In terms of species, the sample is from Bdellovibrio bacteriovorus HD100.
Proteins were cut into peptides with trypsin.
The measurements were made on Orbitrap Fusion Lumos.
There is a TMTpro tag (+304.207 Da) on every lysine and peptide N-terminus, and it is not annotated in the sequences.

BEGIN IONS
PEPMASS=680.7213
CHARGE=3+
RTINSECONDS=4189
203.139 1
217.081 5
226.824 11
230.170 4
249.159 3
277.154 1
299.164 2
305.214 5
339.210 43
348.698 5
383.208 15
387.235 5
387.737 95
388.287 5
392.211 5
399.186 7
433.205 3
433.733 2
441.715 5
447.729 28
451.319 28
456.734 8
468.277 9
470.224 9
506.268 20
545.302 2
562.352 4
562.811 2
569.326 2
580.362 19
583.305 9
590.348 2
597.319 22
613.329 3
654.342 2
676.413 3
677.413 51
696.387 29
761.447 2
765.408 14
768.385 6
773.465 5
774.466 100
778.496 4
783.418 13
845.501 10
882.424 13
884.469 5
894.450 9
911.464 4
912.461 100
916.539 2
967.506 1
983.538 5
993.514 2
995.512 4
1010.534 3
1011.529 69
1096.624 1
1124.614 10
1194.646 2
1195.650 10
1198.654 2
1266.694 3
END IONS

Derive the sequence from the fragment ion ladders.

Precursor m/z = 680.7213, charge = 3+, neutral mass = 2039.142 Da.

Series: y; read from: C-terminus; start: water plus a proton (19.018):
y1 451.319: +432.301 = K(+304.21)
y2 580.362: +129.043 = E
y3 677.413: +97.051 = P
y4 774.466: +97.053 = P
y5 845.501: +71.035 = A
y6 916.539: +71.038 = A
Whole peptide (MH+) minus the last y ion: 1123.61 = a stretch of undetermined residues

b ions, from the N-terminus, starting at a proton (1.007):
b1 468.277: +467.270 = Y with the terminal +304.21
b2 597.319: +129.042 = E
b3 696.387: +99.068 = V
b4 783.418: +87.031 = S
b5 912.461: +129.043 = E
b6 1011.529: +99.068 = V
b7 1124.614: +113.085 = L/I
b8 1195.650: +71.036 = A
b9 1266.694: +71.044 = A

The peptide in the match is YEVSEVIAAPPEK, at 2039.144 Da by calculation. These steps cannot tell L from I.

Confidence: very high
Ion assignments: 451.319 -> y(1) +K, 580.362 -> y(2) +E, 677.413 -> y(3) +P, 339.210 -> y(3)++, 774.466 -> y(4) +P, 387.737 -> y(4)++, 845.501 -> y(5) +A, 916.539 -> y(6) +A, 468.277 -> b(1) +Y, 597.319 -> b(2) +E, 696.387 -> b(3) +V, 783.418 -> b(4) +S, 912.461 -> b(5) +E, 1011.529 -> b(6) +V, 1124.614 -> b(7) +I, 1195.650 -> b(8) +A, 1266.694 -> b(9) +A, 562.352 -> y(2)-H2O, 765.408 -> b(4)-H2O, 894.450 -> b(5)-H2O, 993.514 -> b(6)-H2O, 569.326 -> a(2), 884.469 -> a(5), 983.538 -> a(6), 1096.624 -> a(7), 217.081 -> int SE, 305.214 -> intact tag